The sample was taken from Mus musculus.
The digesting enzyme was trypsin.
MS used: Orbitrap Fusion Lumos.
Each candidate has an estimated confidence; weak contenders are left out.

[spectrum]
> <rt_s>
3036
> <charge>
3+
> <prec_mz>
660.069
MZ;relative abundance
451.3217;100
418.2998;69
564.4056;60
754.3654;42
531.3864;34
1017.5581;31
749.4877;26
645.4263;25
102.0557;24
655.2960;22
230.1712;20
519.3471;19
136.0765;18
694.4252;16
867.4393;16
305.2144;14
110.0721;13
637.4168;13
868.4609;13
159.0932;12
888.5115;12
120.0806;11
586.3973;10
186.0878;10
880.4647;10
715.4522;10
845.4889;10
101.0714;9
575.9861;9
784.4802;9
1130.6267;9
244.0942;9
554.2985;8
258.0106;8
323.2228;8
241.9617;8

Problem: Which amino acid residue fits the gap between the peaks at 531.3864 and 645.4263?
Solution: The difference is 114.0399, which corresponds to asparagine (N), residue mass 114.0429.

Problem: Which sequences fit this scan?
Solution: [TMTpro]-ILNQDELVNALK[TMTpro] (prob. 99%)

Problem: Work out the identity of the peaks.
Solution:
ion	m/z
y1	451.3217
b1	418.2998
y2	564.4056
b2	531.3864
b6	1017.5581
y4	749.4877
b3	645.4263
E immonium	102.0557
cleaved tag	305.2144
b5	888.5115
internal NA	186.0878
Q immonium	101.0714
internal QD	244.0942

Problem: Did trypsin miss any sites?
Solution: It has none.